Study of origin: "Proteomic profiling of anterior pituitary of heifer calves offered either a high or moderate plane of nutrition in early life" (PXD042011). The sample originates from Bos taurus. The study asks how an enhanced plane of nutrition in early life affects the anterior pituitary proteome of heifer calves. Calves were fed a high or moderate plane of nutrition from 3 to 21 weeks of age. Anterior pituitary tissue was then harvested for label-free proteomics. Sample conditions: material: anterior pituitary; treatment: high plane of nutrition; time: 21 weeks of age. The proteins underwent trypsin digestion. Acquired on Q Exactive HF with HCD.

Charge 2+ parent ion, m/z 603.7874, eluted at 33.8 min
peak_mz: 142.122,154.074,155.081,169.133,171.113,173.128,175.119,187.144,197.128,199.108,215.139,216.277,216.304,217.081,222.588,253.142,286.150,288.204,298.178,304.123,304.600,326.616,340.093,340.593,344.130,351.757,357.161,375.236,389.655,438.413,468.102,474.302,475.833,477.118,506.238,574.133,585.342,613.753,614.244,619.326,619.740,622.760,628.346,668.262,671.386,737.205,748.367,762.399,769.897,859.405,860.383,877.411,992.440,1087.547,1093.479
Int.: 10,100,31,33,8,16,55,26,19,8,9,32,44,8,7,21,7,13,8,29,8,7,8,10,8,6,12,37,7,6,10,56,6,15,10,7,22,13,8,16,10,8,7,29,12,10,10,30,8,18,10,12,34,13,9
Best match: LTDEEIEMAR, very high, 99%
Modified residues: none
Explained intensity: 23%
Bonds covered: 7 of 9
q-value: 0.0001
Protein match: Mitochondrial-processing peptidase subunit alpha (PMPCA, Q0P5M8)
Position in protein: 176-185
Protein's organism: Bos taurus
Observed mass: 1205.560 Da
Assignments: y(1) (175.119), a(2) (187.144), b(2)-H2O (197.128), b(2) (215.139), y(4) (506.238), y(5) (619.326), y(6) (748.367), y(7)-H2O (859.405), y(7)-NH3 (860.383), y(7) (877.411), y(8) (992.440), y(9) (1093.479)